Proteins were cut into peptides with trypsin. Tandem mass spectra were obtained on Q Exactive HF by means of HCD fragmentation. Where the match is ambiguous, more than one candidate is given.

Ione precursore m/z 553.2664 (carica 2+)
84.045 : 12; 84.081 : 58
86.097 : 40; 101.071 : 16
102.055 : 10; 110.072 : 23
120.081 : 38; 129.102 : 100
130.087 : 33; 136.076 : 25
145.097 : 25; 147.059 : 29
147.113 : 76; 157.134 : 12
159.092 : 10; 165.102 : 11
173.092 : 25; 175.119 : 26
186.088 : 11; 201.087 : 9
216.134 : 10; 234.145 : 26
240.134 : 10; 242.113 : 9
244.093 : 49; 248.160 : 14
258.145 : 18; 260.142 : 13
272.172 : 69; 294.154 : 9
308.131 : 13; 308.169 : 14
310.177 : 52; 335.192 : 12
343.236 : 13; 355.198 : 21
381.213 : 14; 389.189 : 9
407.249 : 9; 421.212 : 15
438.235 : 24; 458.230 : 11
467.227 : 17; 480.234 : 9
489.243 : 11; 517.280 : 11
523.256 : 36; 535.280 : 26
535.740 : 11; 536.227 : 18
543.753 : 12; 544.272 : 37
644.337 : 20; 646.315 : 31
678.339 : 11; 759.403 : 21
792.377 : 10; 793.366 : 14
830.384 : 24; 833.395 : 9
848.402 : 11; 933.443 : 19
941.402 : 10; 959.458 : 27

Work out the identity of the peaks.
immonium K-NH3 84.081
immonium L/I 86.097
immonium H 110.072
y1-H2O 129.102
y1-NH3 130.087
a2 145.097
y1 147.113
b2 173.092
y8++ 467.227
y6 646.315
y7 759.403
y8 933.443

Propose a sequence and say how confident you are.
TAC(+71.04)LTSSSHK
Estimated confidence: 85%